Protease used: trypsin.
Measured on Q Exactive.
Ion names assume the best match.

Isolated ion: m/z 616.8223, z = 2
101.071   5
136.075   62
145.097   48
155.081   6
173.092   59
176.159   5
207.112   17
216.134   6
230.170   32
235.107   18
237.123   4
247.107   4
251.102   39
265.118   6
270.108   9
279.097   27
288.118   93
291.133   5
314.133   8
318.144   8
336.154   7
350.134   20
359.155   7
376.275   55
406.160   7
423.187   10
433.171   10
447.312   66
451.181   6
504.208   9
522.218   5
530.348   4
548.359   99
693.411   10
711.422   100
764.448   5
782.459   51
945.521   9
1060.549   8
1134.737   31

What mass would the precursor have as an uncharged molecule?
In daltons, 1231.630, from (m/z − 1.00728) × 2.

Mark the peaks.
{"376.275": "y1 +K(tmt)", "447.312": "y2 +A", "548.359": "y3 +T", "711.422": "y4 +Y", "782.459": "y5 +A", "945.521": "y6 +Y", "1060.549": "y7 +D", "173.092": "b2 +TA", "288.118": "b3 +D", "451.181": "b4 +Y", "522.218": "b5 +A", "530.348": "y3-H2O", "693.411": "y4-H2O", "764.448": "y5-H2O", "155.081": "b2-H2O", "270.108": "b3-H2O", "433.171": "b4-H2O", "504.208": "b5-H2O", "145.097": "a2", "423.187": "a4", "207.112": "int YA-CO", "235.107": "int YA", "237.123": "int YT-CO", "247.107": "int YT-H2O", "251.102": "int DY-CO", "265.118": "int YT", "279.097": "int DY", "318.144": "int AYT-H2O", "336.154": "int AYT", "350.134": "int ADY", "136.075": "imm(Y)", "230.170": "whole tag"}

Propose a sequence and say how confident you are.
TADYAYTAK(tmt) - 99%

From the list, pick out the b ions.
b2, b3, b4 and b5.

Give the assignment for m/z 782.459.
The peak at m/z 782.459 is the ion y5, which here means the last 5 residues (AYTAK), charge 1+.